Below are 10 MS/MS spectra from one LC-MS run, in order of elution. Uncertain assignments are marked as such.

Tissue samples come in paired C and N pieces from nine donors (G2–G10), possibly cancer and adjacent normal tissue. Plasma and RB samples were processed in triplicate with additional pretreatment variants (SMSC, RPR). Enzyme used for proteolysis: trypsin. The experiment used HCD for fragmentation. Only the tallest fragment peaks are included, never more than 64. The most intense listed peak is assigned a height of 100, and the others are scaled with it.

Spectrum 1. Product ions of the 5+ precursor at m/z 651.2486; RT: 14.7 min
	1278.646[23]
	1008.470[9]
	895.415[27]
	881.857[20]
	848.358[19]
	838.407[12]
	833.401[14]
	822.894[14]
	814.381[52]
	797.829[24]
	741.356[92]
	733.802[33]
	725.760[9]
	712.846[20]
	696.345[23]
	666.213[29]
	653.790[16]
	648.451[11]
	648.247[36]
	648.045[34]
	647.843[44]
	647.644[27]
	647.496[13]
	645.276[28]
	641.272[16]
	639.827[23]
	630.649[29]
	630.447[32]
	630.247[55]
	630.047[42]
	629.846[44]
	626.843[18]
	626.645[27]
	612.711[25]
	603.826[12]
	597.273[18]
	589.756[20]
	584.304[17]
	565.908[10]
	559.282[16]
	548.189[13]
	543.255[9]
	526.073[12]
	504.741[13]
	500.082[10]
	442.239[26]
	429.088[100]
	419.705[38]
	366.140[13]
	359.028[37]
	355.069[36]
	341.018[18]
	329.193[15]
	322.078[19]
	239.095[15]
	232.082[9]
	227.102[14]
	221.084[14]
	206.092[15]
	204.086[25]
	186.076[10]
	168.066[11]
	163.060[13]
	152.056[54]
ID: C[Carbamidomethyl]SC[Carbamidomethyl]H[Oxidation]GHSEAC[Carbamidomethyl]EPETGAC[Carbamidomethyl]QGC[Carbamidomethyl]QHHTEGPR [10%]; else C[Carbamidomethyl]SC[Carbamidomethyl]HGH[Oxidation]SEAC[Carbamidomethyl]EPETGAC[Carbamidomethyl]QGC[Carbamidomethyl]QHHTEGPR [10%]; else C[Carbamidomethyl]SC[Carbamidomethyl]HGHSEAC[Carbamidomethyl]EP[Oxidation]ETGAC[Carbamidomethyl]QGC[Carbamidomethyl]QHHTEGPR [10%]
Too few site-determining ions to place the modification firmly.
Fragment ions (best match): 647.843 is parent-NH3^5, 648.247 is parent-NH3^5 M+2, 648.045 is parent-NH3^5 M+1, 733.802 is y12++, 666.213 is b11++, 645.276 is y11-NH3++, 647.644 is parent-H2O^5, 797.829 is y14++, 696.345 is y6, 589.756 is y10++, 848.358 is y15++, 559.282 is y5, 641.272 is y17+++, 653.790 is y11++, 329.193 is y3, 833.401 is y7, 648.451 is parent-NH3^5 M+3, 565.908 is y15+++

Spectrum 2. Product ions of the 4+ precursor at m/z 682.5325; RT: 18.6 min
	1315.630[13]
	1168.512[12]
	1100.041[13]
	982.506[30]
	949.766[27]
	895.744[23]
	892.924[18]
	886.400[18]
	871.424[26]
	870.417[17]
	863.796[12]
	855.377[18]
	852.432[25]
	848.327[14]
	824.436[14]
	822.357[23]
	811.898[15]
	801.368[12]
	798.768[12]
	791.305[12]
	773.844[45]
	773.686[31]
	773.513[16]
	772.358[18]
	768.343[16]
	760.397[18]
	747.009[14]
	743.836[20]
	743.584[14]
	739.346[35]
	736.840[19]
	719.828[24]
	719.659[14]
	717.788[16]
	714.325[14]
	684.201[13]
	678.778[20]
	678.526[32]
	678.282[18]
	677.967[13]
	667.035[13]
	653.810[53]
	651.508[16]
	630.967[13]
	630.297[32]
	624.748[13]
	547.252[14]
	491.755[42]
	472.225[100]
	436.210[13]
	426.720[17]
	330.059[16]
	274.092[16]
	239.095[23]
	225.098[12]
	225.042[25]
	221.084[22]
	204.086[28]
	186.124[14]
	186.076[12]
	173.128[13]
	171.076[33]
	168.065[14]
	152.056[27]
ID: HSDDN[Deamidated]GQNHLEGQM[Oxidation]NFNADSSQHK [30%]; else HSDDNGQN[Deamidated]HLEGQM[Oxidation]NFNADSSQHK [5%]
Too few site-determining ions to place the modification firmly.
Fragment ions (best match): 772.358 is y7, 886.400 is y8, 678.282 is parent-NH3++++, 624.748 is b11++, 225.098 is b2

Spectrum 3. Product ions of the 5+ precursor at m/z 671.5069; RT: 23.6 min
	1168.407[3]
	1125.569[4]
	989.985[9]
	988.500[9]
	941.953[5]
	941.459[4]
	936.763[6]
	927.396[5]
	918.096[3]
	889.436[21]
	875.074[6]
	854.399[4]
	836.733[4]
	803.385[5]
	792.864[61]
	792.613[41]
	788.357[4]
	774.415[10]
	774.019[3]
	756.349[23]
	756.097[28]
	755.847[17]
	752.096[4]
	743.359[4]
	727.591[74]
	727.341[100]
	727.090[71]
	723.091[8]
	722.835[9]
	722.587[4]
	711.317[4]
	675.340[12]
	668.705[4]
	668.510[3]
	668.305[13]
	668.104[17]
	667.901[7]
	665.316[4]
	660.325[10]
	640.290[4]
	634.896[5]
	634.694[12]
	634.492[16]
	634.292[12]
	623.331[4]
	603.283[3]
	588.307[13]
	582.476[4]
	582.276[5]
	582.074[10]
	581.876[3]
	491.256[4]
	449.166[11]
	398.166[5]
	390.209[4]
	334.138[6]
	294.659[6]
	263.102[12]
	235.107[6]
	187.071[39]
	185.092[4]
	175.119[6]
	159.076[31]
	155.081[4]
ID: GEFDPGQDTYQHPPK[Carbamidomethyl]DSSGQHVDVSPTSQR [45%]; else GEFDPGQDTYQHPPKDSSGQH[Carbamidomethyl]VDVSPTSQR [10%]; else GEFDPGQDTYQHPPKD[Carbamidomethyl]SSGQHVDVSPTSQR [10%]
Too few site-determining ions to place the modification firmly.
Fragment ions (best match): 187.071 is b2, 159.076 is a2, 889.436 is y8, 668.104 is parent-NH3^5, 634.492 is y28^5 M+1, 668.305 is parent-NH3^5 M+1, 588.307 is y5, 634.292 is y28^5, 675.340 is y6, 634.694 is y28^5 M+2, 449.166 is b4, 774.415 is y7, 660.325 is y18+++, 988.500 is y9, 989.985 is y18++, 667.901 is parent-H2O^5, 294.659 is y5++, 875.074 is y23+++, 334.138 is b3, 936.763 is y25+++, 175.119 is y1, 398.166 is int DPGQ, 941.953 is y17++ M+1, 634.896 is y28^5 M+3, 491.256 is y4, 668.705 is parent-NH3^5 M+3, 390.209 is y3, 836.733 is y22+++, 1125.569 is y10, 941.459 is y17++, 668.510 is parent-NH3^5 M+2

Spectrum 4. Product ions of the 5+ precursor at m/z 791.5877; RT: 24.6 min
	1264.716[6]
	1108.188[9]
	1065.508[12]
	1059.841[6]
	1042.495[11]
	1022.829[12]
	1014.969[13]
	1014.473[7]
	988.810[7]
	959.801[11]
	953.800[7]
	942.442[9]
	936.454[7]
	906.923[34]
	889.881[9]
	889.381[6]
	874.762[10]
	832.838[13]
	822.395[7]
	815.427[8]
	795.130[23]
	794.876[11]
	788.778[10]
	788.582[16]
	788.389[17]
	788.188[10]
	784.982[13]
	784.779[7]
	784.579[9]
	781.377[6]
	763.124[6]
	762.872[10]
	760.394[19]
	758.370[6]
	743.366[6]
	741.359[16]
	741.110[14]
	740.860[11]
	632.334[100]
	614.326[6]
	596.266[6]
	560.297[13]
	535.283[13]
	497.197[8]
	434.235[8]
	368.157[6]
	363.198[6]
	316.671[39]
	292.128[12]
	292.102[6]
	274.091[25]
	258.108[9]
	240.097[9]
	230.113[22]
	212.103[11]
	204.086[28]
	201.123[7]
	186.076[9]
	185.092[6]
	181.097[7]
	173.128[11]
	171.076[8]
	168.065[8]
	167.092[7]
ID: TVATTRPTPH[Carbamidomethyl]PTGAQTQTTFTTHMPSASTEQPTATSR [30%]
Fragment ions: 632.334 is y6, 316.671 is y6++, 230.113 is int TGA, 760.394 is y7, 535.283 is y5, 560.297 is b10++, 1065.508 is b30+++, 959.801 is b27+++, 173.128 is a2, 212.103 is int TGA-H2O, 874.762 is b24+++, 1108.188 is b31+++, 434.235 is y4, 988.810 is b28+++, 201.123 is b2, 363.198 is y3, 614.326 is y6-H2O, 743.366 is y7-NH3

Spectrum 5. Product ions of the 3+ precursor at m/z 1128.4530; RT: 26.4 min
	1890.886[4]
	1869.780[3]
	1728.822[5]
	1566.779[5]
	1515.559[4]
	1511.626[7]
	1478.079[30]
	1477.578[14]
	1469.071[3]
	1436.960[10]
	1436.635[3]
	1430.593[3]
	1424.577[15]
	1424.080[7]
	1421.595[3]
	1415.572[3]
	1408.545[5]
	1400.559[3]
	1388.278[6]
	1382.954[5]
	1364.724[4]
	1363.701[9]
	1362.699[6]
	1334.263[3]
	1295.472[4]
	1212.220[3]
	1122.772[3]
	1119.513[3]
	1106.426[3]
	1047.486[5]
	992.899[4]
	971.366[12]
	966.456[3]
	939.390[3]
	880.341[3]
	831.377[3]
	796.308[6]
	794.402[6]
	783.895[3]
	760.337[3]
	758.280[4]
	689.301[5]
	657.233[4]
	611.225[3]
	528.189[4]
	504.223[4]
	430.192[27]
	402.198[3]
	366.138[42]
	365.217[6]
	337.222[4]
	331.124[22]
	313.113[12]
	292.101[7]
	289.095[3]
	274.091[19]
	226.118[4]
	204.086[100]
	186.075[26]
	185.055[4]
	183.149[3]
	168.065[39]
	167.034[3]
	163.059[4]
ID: not identified

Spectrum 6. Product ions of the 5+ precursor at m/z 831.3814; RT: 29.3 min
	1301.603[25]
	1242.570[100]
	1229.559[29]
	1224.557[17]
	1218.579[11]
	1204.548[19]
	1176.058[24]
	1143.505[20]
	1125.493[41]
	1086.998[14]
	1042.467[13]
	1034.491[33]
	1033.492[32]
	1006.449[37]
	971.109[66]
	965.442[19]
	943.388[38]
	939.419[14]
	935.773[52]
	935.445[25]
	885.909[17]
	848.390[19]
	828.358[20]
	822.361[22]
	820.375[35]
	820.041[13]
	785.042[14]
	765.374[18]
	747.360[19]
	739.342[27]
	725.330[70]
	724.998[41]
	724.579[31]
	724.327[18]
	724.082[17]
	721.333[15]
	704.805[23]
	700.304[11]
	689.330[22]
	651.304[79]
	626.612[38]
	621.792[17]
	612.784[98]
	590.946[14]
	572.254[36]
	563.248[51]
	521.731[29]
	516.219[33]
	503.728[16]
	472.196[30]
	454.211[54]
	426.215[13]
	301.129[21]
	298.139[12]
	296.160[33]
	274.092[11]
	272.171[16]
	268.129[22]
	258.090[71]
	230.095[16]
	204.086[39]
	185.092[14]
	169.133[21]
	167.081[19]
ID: HYTNPSQDVTVPC[Carbamidomethyl]PVPSTPPTPSPSTPPTPSP[Oxidation]SC[Carbamidomethyl]C[Carbamidomethyl]HPR [10%]; else HYTNPSQDVTVPC[Carbamidomethyl]PVPSTPPTPSPSTP[Oxidation]PTPSPSC[Carbamidomethyl]C[Carbamidomethyl]HPR [10%]; else HYTNPSQDVTVPC[Carbamidomethyl]PVPSTPPTPSPSTPP[Oxidation]TPSPSC[Carbamidomethyl]C[Carbamidomethyl]HPR [10%]; else HYTNPSQDVTVPC[Carbamidomethyl]PVPSTPPTPSPSTPPTP[Oxidation]SPSC[Carbamidomethyl]C[Carbamidomethyl]HPR [10%]
Too few site-determining ions to place the modification firmly.
Fragment ions (best match): 1242.570 is b11, 612.784 is b11-H2O++, 258.090 is int PC[Carbamidomethyl], 725.330 is y20+++ M+1, 971.109 is y27+++, 454.211 is int VPC[Carbamidomethyl]P, 563.248 is b10-H2O++, 1125.493 is b10-H2O, 724.998 is y20+++, 626.612 is y17+++, 943.388 is b8, 572.254 is b10++, 820.375 is y23+++ M+1, 516.219 is b4, 296.160 is int TPP, 472.196 is b8++, 521.731 is b9++, 1229.559 is y23++, 704.805 is y12++, 301.129 is b2, 828.358 is b7, 1143.505 is b10, 848.390 is b15++, 167.081 is int PS-H2O, 1224.557 is b11-H2O, 621.792 is b11++, 272.171 is y2, 230.095 is int PC[Carbamidomethyl]-CO, 185.092 is int PS, 939.419 is y17++, 1086.998 is y20++, 1042.467 is b9, 820.041 is y23+++, 298.139 is int PSP[Oxidation], 700.304 is b6

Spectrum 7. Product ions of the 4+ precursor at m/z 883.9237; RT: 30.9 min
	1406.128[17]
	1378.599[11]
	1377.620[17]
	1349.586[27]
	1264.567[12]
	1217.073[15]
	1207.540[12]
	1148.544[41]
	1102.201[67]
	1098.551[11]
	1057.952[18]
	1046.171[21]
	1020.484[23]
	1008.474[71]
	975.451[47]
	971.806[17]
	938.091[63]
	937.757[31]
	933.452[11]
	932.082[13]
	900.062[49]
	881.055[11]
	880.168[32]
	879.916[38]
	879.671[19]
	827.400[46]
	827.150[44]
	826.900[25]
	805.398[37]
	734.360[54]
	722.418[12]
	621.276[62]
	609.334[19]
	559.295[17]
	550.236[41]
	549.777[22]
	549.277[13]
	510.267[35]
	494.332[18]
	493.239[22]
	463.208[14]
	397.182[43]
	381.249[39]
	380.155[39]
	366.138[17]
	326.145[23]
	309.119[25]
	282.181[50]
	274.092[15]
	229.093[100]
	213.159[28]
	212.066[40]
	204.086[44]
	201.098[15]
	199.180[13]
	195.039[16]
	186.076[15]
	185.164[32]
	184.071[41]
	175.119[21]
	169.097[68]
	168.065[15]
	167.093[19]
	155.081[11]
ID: NNPAIVIIGNNGQIH[Carbamidomethyl]YDHQNDGASQALASC[Carbamidomethyl]QR [35%]; else NNPAIVIIGNNGQIHYDH[Carbamidomethyl]QNDGASQALASC[Carbamidomethyl]QR [35%]
Too few site-determining ions to place the modification firmly.
Fragment ions (best match): 229.093 is b2, 1008.474 is y27+++, 169.097 is int PA, 1102.201 is y30+++, 938.091 is y25+++ M+1, 621.276 is y5, 734.360 is y6, 282.181 is int PAI, 900.062 is y24+++, 975.451 is y26+++, 827.400 is y30++++ M+2, 827.150 is y30++++ M+1, 397.182 is b4, 1148.544 is y11, 550.236 is y4, 212.066 is b2-NH3, 380.155 is b4-NH3, 381.249 is int PAIV, 879.916 is parent-NH3++++ M+1, 805.398 is y7, 510.267 is b5, 185.164 is int IV-CO, 880.168 is parent-NH3++++ M+2, 937.757 is y25+++, 213.159 is int IV, 1349.586 is y24++, 826.900 is y30++++, 309.119 is b3-NH3, 1020.484 is y9, 326.145 is b3, 493.239 is b5-NH3, 1046.171 is y28+++, 175.119 is y1, 879.671 is parent-NH3++++, 609.334 is b6, 494.332 is int PAIVI, 1057.952 is y18++, 1406.128 is y25++, 1377.620 is y13, 201.098 is a2, 463.208 is y3, 722.418 is b7, 881.055 is y23+++, 933.452 is y8

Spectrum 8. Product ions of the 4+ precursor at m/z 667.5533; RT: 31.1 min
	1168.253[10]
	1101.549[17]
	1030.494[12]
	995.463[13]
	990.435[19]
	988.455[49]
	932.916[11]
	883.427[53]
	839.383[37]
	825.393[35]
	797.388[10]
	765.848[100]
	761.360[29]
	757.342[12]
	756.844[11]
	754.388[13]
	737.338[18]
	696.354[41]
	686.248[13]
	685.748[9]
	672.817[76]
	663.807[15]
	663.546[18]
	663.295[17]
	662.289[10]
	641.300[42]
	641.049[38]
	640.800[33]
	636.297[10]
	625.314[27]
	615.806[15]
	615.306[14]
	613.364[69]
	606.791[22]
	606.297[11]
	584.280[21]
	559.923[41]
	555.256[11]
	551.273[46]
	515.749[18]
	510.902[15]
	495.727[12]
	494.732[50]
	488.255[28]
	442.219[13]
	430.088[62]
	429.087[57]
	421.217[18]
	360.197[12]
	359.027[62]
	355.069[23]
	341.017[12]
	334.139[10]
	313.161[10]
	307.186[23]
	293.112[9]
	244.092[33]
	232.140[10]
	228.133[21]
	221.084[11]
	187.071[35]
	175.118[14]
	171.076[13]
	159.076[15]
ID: TC[Carbamidomethyl]LH[Oxidation]YLGEFGEDQIYEAHQQGR [65%]
Fragment ions: 765.848 is y13++, 672.817 is y11++, 494.732 is y8++, 988.455 is y8, 551.273 is y9++, 559.923 is y14+++, 696.354 is y6, 839.383 is y14++, 825.393 is y7, 187.071 is int GE, 244.092 is int DQ, 488.255 is y4, 625.314 is y5, 606.791 is y10-NH3++, 990.435 is b8, 663.546 is parent-NH3++++ M+1, 737.338 is y12++, 663.295 is parent-NH3++++, 1101.549 is y9, 159.076 is int GE-CO, 510.902 is y13+++, 615.806 is y10++ M+1, 663.807 is y11-H2O++, 615.306 is y10++, 175.118 is y1, 757.342 is y13-NH3++, 360.197 is y3, 756.844 is y13-H2O++, 606.297 is y10-H2O++, 313.161 is y5++, 662.289 is b11++, 232.140 is y2, 334.139 is int GEF, 293.112 is int YE

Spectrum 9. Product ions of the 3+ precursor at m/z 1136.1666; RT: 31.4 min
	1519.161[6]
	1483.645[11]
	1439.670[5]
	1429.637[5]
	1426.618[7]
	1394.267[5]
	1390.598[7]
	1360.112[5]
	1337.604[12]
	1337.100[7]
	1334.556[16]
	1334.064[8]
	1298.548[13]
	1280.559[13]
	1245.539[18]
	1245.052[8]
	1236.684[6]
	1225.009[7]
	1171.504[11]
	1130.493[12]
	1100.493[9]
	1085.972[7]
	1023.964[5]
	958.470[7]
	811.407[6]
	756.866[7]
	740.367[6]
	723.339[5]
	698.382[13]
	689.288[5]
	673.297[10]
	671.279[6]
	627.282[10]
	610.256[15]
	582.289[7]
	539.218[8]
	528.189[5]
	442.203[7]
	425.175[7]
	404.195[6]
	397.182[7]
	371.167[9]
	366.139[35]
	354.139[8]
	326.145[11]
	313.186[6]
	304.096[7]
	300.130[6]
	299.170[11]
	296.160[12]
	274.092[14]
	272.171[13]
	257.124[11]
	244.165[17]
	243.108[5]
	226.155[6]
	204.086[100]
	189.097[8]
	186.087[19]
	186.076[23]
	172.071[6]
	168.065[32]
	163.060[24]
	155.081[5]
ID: GGGQAANALAFGNSWQEETRPGC[Carbamidomethyl]GATEP[Oxidation]GDC[Carbamidomethyl]PK [35%]
Fragment ions: 244.165 is y2, 1334.556 is y24++ M+1, 610.256 is b8-NH3, 1298.548 is y23++, 1130.493 is parent-NH3+++, 257.124 is int GQA, 299.170 is int NAL, 627.282 is b8, 371.167 is b5, 1334.064 is y24++, 539.218 is b7-NH3, 354.139 is b5-NH3, 425.175 is b6-NH3, 1390.598 is y25++, 442.203 is b6, 1225.009 is y22++, 958.470 is b11, 404.195 is y3, 300.130 is b4, 671.279 is y6-H2O, 740.367 is b9, 811.407 is b10, 172.071 is b3, 226.155 is y2-H2O, 243.108 is int GGQ, 689.288 is y6, 723.339 is b9-NH3

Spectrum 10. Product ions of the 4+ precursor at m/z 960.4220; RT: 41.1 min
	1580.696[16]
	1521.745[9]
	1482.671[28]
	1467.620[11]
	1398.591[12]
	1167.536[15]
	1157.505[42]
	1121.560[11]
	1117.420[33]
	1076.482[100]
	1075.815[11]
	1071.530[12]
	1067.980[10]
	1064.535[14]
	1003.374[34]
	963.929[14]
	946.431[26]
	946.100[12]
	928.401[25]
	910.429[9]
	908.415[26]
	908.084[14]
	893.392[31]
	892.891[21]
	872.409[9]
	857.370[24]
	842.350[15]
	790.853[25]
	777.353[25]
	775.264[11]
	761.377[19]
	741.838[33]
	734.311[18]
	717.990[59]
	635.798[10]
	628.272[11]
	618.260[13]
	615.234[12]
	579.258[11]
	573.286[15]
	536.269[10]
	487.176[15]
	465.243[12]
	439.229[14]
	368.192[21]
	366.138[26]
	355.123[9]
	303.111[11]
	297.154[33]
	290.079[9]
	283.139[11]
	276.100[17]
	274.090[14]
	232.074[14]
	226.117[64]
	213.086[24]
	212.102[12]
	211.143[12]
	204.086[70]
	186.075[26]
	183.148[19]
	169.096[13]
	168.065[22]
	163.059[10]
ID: no peptide assigned